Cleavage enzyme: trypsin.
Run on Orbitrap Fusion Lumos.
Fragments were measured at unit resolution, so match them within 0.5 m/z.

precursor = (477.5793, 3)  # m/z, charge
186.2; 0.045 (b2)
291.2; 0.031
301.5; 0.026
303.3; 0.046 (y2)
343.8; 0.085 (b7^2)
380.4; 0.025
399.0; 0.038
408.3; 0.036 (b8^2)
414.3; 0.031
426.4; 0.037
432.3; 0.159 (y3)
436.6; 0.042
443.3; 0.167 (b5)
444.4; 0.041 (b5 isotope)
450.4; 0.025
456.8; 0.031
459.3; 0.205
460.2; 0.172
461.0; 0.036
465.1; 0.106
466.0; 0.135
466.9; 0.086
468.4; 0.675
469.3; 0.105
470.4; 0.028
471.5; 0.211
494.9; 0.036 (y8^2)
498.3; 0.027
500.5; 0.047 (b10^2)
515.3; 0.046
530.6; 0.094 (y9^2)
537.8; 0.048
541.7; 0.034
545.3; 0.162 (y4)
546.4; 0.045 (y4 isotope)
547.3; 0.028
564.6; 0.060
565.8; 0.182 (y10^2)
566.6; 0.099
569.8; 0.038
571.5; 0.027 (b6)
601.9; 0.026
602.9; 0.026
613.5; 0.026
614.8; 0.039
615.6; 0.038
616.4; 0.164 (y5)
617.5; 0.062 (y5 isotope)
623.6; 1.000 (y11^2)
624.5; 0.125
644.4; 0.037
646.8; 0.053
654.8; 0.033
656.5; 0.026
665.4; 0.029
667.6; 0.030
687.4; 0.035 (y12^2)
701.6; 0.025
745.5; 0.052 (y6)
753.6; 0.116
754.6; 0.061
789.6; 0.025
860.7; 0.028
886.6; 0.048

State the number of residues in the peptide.
Its length is 13 residues.

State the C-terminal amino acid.
Arginine, R.

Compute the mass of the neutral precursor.
Using (m/z − 1.00728) × 3, the mass is 1429.716 Da.

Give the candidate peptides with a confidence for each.
GKDAAKDEALEQR (99%)

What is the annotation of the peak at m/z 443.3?
The peak at m/z 443.3 is assigned to b5, which represents the first 5 residues (GKDAA), charge 1+.

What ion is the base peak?
m/z 623.6 is labelled y11^2, which refers to the last 11 residues (DAAKDEALEQR), charge 2+.

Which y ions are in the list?
y2, y3, y4, y5, y6, y8, y9, y10, y11 and y12.